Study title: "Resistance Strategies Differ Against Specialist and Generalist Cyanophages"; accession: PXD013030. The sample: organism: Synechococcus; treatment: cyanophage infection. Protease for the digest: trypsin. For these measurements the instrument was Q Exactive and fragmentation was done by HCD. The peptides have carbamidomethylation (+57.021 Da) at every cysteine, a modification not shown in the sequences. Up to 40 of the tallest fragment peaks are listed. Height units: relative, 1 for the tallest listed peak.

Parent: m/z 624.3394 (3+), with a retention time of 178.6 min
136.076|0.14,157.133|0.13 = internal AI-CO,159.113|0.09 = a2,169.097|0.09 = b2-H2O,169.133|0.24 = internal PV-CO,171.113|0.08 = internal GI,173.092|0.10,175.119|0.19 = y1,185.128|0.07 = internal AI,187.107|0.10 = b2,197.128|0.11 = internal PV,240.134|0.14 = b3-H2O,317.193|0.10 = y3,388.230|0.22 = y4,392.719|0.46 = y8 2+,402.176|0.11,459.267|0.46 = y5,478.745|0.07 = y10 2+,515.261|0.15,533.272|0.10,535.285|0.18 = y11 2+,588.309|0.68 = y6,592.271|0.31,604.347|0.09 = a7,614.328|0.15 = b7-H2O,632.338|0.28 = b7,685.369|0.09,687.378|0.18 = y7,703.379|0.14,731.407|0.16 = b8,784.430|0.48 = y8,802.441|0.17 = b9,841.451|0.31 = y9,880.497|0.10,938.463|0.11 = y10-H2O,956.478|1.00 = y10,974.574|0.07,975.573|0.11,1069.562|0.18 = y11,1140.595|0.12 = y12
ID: VSAFGGIVAIN[Deamidated]GPVEAAAAR
Posterior probability: 0.99
Competing matches: none in contention
PTMs: deamidation on N11
Chemical formula: C83H135N23O26
Theoretical neutral mass: 1869.9949 Da
Intensity explained: 82%
Backbone bonds with an ion: 13 of 19
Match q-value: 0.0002
Residues the ladder does not order: V1-S2, A3-I7